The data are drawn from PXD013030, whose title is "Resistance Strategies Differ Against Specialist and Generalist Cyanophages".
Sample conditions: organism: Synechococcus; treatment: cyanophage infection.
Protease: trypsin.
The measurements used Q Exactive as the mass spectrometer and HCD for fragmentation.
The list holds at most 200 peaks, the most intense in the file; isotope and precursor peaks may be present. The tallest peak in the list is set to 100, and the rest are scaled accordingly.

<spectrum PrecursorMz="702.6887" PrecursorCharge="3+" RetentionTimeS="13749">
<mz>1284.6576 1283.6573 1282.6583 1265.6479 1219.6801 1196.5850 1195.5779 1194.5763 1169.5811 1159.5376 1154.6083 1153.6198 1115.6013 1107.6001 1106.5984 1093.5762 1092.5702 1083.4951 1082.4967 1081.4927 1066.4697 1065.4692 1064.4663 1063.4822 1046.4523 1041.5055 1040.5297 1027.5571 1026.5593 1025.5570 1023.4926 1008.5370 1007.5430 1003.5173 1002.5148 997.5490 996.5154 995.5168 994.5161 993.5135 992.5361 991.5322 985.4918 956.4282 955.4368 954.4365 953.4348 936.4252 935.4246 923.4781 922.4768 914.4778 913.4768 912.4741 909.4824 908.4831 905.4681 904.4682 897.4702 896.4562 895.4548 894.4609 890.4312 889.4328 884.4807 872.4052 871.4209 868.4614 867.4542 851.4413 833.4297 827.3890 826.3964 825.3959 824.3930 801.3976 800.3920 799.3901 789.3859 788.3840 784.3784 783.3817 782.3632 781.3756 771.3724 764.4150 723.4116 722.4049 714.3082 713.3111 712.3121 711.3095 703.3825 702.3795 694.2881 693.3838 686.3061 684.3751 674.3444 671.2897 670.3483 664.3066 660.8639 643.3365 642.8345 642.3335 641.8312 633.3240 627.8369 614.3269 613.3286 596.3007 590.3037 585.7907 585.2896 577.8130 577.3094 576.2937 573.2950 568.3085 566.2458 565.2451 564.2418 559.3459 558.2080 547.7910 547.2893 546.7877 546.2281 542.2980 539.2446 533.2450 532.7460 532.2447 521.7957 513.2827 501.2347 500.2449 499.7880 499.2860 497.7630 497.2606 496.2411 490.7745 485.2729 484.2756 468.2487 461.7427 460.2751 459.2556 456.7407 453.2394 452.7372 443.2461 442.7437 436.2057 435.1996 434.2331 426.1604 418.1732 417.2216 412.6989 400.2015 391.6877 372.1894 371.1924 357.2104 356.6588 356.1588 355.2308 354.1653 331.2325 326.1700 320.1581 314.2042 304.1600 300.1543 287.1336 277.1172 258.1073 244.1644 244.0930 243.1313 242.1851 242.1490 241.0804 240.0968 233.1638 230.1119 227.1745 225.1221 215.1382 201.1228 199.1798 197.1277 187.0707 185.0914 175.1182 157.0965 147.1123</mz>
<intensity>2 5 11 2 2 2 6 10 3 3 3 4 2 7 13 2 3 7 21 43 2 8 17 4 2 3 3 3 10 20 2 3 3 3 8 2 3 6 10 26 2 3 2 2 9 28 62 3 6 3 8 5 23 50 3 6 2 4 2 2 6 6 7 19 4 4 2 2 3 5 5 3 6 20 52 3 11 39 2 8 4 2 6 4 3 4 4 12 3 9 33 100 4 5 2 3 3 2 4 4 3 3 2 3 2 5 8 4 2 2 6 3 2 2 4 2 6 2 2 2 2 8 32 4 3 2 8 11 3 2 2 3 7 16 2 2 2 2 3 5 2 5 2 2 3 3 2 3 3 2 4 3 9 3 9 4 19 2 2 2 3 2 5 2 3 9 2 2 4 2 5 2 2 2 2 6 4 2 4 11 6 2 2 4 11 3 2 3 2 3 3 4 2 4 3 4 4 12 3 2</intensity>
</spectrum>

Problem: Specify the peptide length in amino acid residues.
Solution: Residue count: 18.

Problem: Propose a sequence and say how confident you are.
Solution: LKDQGAGEILQEIFEMER
Chance of being right: 99%

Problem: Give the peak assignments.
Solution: 175.1182 y1, 187.0707 int. GE, 199.1798 int. IL-CO, 215.1382 int. EI-CO, 225.1221 int. EI-H2O, 227.1745 int. IL, 230.1119 int. QE-CO, 240.0968 int. QE-H2O, 242.1490 int. LQ, 242.1851 b2, 243.1313 int. EI, 244.0930 int. DQ, 258.1073 int. QE, 277.1172 int. FE, 287.1336 y2-NH3, 300.1543 int. GEI, 304.1600 y2, 355.2308 int. ILQ, 356.1588 y5++, 356.6588 y5++ iso1, 357.2104 b3, 371.1924 int. LQE, 391.6877 b8-NH3++, 400.2015 b8++, 412.6989 y6++, 418.1732 y3-NH3, 435.1996 y3, 436.2057 y3 iso1, 456.7407 b9++, 484.2756 int. EILQ, 485.2729 b4, 513.2827 b10++, 532.2447 y8-H2O++, 532.7460 y8-H2O++ iso1, 533.2450 y8-H2O++ iso2, 546.2281 y4-H2O, 564.2418 y4, 565.2451 y4 iso1, 566.2458 y4 iso2, 568.3085 b11-H2O++, 577.3094 b11++, 577.8130 b11++ iso1, 596.3007 b6-NH3, 613.3286 b6, 614.3269 b6 iso1, 633.3240 b12-NH3++, 641.8312 b12++, 642.3335 b12++ iso1, 642.8345 b12++ iso2, 643.3365 b12++ iso3, 670.3483 b7, 694.2881 y5-NH3, 711.3095 y5, 712.3121 y5 iso1, 713.3111 y5 iso2, 714.3082 y5 iso3, 781.3756 b8-H2O, 782.3632 b8-NH3, 799.3901 b8, 800.3920 b8 iso1, 801.3976 b8 iso2, 824.3930 y6, 825.3959 y6 iso1, 826.3964 y6 iso2, 884.4807 a9, 894.4609 b9-H2O, 912.4741 b9, 913.4768 b9 iso1, 914.4778 b9 iso2, 935.4246 y7-H2O, 936.4252 y7-H2O iso1, 953.4348 y7, 954.4365 y7 iso1, 955.4368 y7 iso2, 1007.5430 b10-H2O, 1008.5370 b10-NH3, 1025.5570 b10, 1026.5593 b10 iso1, 1027.5571 b10 iso2, 1063.4822 y8-H2O, 1064.4663 y8-NH3, 1065.4692 y8-NH3 iso1, 1066.4697 y8-NH3 iso2, 1081.4927 y8, 1082.4967 y8 iso1, 1083.4951 y8 iso2, 1153.6198 b11, 1194.5763 y9, 1195.5779 y9 iso1, 1196.5850 y9 iso2, 1282.6583 b12, 1283.6573 b12 iso1, 1284.6576 b12 iso2

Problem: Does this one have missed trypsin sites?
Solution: Count: 1. Location: after K2.

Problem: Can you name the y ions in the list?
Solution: y1, y2, y3, y4, y5, y6, y7, y8 and y9.